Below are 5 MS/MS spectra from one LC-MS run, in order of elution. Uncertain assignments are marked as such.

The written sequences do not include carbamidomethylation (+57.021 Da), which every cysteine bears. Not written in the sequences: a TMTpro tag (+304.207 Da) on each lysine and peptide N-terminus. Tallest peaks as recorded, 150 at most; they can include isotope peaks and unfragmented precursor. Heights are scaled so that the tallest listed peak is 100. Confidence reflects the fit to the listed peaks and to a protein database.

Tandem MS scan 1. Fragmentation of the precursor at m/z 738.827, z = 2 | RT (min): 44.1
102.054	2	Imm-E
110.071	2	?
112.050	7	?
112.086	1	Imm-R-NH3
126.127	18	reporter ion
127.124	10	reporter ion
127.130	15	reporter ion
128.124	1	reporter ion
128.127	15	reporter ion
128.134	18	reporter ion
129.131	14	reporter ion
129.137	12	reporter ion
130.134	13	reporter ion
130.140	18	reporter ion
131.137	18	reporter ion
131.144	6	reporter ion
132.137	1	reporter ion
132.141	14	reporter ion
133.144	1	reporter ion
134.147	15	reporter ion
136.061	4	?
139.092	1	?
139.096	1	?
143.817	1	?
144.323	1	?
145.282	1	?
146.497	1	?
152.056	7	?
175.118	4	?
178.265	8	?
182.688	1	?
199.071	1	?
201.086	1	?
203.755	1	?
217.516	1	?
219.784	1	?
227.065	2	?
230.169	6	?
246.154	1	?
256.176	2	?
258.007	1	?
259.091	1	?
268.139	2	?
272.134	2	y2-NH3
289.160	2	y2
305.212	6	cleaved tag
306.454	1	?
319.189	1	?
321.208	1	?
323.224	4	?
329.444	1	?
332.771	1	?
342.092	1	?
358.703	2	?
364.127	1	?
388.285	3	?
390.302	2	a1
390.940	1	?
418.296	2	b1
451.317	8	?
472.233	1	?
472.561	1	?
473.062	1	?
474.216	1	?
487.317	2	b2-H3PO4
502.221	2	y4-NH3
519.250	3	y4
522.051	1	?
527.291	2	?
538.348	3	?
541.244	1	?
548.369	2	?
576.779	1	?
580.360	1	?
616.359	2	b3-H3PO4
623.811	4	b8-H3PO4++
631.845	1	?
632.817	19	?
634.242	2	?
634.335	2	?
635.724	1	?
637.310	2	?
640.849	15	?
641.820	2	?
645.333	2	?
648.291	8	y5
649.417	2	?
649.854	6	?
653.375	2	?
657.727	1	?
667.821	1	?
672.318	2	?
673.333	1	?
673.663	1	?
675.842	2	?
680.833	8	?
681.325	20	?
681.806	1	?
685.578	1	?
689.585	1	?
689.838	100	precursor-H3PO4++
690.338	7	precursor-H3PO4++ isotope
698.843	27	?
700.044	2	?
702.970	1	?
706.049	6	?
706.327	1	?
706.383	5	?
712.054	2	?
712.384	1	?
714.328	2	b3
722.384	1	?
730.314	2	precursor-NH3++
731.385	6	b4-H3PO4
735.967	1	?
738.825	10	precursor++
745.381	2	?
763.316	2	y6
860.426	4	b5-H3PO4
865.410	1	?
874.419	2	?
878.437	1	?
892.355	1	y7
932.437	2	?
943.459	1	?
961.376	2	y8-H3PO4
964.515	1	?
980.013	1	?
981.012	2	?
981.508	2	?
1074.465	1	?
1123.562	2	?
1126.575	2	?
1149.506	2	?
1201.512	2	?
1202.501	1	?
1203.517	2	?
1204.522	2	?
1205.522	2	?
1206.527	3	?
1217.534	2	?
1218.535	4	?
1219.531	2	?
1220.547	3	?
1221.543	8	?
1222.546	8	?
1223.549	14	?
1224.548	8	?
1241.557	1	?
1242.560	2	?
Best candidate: IS(ph)EDETERN - probable, 95%
Share of listed intensity explained: 52%
Peptide ends: one end was not made by the enzyme

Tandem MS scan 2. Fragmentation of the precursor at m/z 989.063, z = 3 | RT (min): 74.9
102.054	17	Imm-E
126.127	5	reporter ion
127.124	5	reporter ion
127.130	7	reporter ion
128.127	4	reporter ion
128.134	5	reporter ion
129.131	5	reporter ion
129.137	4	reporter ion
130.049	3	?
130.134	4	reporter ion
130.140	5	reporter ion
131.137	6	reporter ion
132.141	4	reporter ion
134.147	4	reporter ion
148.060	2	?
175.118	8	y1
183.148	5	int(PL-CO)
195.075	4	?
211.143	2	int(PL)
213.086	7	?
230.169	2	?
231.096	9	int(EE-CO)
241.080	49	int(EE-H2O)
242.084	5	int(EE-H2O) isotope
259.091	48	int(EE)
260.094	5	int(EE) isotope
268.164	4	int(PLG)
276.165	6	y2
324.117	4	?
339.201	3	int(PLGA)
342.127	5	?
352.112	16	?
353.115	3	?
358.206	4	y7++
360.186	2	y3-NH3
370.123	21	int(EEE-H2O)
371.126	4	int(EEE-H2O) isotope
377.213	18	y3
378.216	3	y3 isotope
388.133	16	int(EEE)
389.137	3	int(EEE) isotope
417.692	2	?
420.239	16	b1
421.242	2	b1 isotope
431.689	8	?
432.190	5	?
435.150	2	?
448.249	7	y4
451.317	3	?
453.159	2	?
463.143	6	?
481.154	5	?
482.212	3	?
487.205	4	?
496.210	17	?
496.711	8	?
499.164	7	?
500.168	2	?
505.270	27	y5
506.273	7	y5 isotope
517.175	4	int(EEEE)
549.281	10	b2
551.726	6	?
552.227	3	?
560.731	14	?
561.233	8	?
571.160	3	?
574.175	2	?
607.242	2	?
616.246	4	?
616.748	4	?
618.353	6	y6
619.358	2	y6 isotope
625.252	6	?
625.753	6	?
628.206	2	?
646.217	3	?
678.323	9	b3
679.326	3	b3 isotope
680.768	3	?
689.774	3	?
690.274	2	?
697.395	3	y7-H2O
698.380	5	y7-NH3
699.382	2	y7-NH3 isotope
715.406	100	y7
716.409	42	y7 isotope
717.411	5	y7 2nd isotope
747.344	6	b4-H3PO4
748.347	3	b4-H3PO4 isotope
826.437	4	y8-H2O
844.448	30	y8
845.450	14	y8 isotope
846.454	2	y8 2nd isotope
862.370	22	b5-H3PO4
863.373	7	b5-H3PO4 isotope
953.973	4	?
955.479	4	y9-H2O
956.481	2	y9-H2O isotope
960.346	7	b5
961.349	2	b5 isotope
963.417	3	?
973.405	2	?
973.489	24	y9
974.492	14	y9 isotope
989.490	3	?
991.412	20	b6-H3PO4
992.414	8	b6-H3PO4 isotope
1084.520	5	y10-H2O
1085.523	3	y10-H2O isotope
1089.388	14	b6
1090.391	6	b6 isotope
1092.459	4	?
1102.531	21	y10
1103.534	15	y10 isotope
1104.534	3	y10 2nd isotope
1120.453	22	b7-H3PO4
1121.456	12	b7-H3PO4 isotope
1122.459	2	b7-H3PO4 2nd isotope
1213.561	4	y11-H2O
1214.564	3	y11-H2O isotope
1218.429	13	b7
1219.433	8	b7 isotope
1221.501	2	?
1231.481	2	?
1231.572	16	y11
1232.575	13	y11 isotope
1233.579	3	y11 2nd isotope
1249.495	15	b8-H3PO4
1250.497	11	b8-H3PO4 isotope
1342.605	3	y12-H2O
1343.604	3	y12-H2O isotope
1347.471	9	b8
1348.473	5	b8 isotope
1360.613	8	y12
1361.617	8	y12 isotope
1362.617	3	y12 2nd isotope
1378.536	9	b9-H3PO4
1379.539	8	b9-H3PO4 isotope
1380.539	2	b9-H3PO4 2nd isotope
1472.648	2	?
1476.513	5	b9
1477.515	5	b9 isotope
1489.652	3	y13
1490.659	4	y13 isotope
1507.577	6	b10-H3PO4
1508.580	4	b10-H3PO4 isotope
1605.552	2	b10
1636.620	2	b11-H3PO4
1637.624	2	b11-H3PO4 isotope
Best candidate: DEES(ph)DEEEEEEEEEEPLGATTR - secure, 99%
Share of listed intensity explained: 82%

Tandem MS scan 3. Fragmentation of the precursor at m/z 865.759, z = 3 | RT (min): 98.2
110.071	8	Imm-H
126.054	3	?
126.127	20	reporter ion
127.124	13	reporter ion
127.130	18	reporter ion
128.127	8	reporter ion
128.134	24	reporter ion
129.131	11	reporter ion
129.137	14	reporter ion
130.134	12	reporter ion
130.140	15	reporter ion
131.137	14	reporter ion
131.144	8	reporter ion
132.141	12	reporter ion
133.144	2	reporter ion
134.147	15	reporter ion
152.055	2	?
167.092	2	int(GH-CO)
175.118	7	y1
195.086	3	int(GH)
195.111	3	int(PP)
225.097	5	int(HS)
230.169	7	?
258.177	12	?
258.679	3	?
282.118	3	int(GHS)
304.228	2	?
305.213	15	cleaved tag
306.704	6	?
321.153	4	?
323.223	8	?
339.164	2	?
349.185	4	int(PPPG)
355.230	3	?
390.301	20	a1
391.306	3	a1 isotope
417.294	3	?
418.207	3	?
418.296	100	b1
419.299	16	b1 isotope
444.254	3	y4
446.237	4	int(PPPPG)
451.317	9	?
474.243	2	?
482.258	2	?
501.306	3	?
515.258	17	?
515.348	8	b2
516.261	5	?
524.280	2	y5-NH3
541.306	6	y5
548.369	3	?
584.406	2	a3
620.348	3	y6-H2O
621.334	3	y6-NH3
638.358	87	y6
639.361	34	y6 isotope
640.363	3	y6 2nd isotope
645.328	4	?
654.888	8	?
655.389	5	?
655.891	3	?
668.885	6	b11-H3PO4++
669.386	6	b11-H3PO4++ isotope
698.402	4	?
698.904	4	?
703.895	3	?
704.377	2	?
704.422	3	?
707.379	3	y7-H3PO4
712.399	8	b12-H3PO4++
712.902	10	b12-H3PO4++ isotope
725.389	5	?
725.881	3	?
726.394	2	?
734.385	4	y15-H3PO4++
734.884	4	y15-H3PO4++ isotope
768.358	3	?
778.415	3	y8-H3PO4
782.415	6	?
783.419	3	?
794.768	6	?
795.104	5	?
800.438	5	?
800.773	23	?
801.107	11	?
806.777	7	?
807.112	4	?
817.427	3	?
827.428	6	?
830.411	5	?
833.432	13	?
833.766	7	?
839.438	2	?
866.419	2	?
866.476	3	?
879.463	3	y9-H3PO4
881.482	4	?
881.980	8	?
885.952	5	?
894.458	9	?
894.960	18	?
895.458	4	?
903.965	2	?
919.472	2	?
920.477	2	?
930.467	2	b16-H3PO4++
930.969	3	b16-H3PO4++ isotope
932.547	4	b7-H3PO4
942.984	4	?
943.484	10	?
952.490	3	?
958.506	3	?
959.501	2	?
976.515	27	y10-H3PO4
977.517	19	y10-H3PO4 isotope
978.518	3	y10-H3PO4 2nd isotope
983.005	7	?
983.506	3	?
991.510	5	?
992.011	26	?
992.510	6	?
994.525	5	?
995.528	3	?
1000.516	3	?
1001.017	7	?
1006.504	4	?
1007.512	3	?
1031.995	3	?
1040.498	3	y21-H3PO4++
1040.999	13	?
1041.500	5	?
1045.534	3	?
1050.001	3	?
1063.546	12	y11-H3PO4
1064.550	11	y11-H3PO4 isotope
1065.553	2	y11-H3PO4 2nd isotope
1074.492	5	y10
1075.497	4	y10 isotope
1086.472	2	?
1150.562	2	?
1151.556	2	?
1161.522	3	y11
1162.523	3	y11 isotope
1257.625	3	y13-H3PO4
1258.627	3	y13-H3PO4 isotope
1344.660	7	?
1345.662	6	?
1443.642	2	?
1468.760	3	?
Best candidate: LPPPPGS(ph)PLGHSPTAS(ph)PPPTAR - favoured, 80% or LPPPPGS(ph)PLGHSPT(ph)ASPPPTAR - outside chance, 15%

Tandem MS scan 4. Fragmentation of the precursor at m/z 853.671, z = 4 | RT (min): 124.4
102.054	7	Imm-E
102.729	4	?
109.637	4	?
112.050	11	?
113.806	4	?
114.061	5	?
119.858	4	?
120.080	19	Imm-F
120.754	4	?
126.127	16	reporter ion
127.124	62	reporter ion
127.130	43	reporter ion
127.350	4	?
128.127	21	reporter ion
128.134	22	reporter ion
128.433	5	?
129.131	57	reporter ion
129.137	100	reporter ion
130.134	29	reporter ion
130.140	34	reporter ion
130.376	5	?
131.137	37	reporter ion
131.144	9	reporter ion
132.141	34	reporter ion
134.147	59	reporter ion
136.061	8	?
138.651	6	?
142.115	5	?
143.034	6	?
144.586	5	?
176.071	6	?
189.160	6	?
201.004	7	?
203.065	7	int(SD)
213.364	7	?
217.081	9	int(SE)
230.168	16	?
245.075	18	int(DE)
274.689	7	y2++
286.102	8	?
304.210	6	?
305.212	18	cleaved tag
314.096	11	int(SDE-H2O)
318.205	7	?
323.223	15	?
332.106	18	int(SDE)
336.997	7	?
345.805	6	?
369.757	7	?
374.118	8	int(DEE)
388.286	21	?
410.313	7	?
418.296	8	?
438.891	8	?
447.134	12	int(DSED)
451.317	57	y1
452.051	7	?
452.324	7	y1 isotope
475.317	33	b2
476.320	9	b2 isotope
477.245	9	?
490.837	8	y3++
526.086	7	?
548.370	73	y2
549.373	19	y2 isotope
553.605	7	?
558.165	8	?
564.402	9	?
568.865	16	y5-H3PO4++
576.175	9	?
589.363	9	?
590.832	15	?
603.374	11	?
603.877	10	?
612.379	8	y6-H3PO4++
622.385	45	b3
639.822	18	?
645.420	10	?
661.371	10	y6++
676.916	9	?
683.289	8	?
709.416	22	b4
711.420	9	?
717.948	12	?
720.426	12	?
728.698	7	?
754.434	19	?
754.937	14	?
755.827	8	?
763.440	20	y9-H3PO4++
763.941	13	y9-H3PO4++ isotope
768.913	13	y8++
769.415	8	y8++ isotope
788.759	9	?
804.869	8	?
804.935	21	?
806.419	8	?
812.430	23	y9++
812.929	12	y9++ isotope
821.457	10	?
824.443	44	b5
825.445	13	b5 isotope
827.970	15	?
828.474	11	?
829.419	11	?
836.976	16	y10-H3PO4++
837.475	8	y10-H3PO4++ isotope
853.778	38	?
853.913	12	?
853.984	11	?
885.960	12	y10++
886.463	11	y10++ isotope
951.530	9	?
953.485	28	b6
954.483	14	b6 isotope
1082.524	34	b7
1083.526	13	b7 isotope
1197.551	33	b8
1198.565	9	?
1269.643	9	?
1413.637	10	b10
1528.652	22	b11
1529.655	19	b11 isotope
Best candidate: GLFSDEEDSEDLFSSQSS(ph)SKPK - uncertain, 55% or GLFSDEEDSEDLFSSQSSS(ph)KPK - uncertain, 40%

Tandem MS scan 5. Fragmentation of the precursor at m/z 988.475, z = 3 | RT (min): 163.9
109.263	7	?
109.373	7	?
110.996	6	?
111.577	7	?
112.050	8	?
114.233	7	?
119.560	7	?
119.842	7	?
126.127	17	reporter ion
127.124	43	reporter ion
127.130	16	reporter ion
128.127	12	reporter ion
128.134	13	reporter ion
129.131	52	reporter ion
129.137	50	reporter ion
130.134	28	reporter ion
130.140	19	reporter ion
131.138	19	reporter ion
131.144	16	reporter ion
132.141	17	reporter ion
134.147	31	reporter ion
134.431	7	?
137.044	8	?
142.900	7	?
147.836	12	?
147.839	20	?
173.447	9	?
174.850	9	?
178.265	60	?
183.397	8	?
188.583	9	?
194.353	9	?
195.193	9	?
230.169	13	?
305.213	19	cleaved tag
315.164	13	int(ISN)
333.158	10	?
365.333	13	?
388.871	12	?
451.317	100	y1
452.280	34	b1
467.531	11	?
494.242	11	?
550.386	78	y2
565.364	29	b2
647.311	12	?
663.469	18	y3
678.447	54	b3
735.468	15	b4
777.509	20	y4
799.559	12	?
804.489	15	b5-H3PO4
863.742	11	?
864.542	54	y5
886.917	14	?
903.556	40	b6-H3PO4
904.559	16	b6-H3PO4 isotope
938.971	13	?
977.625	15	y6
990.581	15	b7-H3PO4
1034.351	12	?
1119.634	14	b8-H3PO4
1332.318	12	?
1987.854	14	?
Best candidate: FIIGS(ph)VSEDNS(ph)EDEISNLVK - probable, 85% or FIIGSVS(ph)EDNS(ph)EDEISNLVK - outside chance, 10%
Share of listed intensity explained: 69%

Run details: Protein cleavage by trypsin. Fragmentation technique: HCD.